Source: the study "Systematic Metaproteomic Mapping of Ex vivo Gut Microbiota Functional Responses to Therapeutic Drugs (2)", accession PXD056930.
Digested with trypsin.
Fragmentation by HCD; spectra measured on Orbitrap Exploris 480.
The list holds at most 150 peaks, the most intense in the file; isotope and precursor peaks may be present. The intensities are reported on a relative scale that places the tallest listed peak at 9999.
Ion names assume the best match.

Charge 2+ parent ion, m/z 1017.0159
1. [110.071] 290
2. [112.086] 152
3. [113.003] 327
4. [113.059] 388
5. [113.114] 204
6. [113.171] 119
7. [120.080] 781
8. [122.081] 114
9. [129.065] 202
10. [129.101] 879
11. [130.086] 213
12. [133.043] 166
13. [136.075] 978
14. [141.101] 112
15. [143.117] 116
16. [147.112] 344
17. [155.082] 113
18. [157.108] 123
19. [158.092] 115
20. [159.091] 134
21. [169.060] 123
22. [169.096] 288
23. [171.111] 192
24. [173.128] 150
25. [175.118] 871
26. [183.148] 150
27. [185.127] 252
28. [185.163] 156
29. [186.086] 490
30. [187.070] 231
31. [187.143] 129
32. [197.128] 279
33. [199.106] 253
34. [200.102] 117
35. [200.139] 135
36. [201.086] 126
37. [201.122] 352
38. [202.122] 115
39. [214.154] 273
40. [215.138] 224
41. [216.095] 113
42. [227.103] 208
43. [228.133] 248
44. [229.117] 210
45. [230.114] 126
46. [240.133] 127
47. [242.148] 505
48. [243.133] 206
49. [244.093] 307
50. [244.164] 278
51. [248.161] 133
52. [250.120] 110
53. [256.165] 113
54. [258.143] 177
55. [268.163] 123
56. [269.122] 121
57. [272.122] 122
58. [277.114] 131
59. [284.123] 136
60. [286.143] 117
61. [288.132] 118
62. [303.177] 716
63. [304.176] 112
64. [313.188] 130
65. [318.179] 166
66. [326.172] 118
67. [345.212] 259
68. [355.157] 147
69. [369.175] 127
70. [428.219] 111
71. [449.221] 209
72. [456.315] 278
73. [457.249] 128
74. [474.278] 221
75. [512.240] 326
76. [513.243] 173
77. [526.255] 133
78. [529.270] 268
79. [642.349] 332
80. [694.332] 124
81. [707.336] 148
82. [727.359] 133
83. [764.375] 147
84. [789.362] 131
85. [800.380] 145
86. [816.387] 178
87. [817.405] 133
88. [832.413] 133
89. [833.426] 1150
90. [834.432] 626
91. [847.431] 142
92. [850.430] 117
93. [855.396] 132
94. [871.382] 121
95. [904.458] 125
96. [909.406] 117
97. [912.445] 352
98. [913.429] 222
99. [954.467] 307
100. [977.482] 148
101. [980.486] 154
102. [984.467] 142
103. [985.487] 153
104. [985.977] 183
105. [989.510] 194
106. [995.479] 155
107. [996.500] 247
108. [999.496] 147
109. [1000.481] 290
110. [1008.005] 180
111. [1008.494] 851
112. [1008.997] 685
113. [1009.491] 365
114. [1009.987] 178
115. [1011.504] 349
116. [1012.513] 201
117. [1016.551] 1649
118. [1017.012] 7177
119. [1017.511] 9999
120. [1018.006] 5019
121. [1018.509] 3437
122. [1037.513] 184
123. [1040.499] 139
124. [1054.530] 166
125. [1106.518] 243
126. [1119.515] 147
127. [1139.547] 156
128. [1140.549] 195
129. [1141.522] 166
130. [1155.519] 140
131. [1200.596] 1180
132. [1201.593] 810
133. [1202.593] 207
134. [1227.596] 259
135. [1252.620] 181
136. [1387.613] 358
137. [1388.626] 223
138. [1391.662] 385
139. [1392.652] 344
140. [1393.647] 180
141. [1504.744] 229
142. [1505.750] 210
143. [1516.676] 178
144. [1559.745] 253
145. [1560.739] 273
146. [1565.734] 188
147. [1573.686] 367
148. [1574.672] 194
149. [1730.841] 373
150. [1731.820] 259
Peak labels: 175.118 y_1 +R, 303.177 y_2 +Q, 529.270 y_4 +PE, 642.349 y_5 +I, 996.500 y_8 +PQE, 1200.596 y_10 +FG, 1559.745 y_13 +PFD, 304.176 b_2 +RF, 474.278 b_4 +GI, 833.426 b_7 +PFD, 980.486 b_8 +F, 1037.513 b_9 +G, 1391.662 b_12 +PQE, 1504.744 b_13 +I, 1730.841 b_15 +PE, 157.108 y_1-H2O, 158.092 y_1-NH3, 512.240 y_4-NH3, 457.249 b_4-NH3, 816.387 b_7-NH3, 1008.005 prec-H2O++, 1008.494 prec-NH3++, 1017.012 prec++, 268.163 int(GIP), 318.179 int(FGI), 355.157 int(PQE), 694.332 int(PQEIPE), 112.086 imm. R-NH3, 120.080 imm. F, 513.243 y_4-NH3 M+1, 834.432 b_7 M+1, 1008.997 prec-NH3++ M+1, 1009.491 prec-NH3++ M+2, 1009.987 prec-NH3++ M+3, 1017.511 prec++ M+1, 1018.006 prec++ M+2, 1018.509 prec++ M+3, 1201.593 y_10 M+1, 1202.593 y_10 M+2, 1505.750 b_13 M+1, 1560.739 y_13 M+1
Possible identities:
1. RFGIPFDFGPQEIPEQR - 99%
PTMs: none; Elemental formula: C94H137N25O26; Theoretical neutral mass: 2032.0167 Da; Explained intensity: 62%; Backbone bonds with an ion: 9 of 16; Measured neutral mass: 2032.017 Da; Order taken from the database: R1-F2, G3-I4, P5-D7, P10-E12, P14-E15